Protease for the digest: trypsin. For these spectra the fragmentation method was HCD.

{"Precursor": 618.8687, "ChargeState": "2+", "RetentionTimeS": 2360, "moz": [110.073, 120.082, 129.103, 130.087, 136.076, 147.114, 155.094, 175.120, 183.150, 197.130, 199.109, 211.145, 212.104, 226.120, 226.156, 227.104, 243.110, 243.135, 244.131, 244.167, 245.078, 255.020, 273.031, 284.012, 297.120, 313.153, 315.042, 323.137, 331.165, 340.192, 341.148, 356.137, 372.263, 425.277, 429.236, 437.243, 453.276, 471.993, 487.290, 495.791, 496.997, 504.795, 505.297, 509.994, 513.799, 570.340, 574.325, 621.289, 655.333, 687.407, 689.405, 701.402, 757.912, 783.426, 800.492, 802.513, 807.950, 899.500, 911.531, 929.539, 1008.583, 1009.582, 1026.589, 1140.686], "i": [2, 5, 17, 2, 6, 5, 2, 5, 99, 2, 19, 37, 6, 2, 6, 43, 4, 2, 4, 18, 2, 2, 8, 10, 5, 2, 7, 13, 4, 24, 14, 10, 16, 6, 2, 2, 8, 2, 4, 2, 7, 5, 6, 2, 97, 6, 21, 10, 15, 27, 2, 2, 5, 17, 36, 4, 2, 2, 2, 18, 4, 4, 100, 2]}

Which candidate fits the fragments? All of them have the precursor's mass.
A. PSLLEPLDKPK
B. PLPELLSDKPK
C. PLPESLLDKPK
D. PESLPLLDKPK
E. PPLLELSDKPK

Best fit: B
Compare the matched b and y ions: 5 for A, 13 for B, 11 for C, 6 for D and 8 for E.

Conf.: 0.99
Annotation:
ion	m/z
y1-H2O	129.103
y1-NH3	130.087
y1	147.114
a2	183.150
internal PE-CO	199.109
b2	211.145
y2-H2O	226.156
internal PE	227.104
internal EL	243.135
internal DK	244.131
y2	244.167
internal SDK-H2O	313.153
internal SDK	331.165
y3	372.263
internal LLSD	429.236
b4	437.243
internal LPEL	453.276
y4	487.290
y9-H2O²⁺	504.795
y9-H2O²⁺ M+1	505.297
y9²⁺	513.799
y10²⁺	570.340
y5	574.325
internal PELLSD	655.333
y6	687.407
y7	800.492
y8-H2O	911.531
y8	929.539
y9-H2O	1008.583
y9-H2O M+1	1009.582
y9	1026.589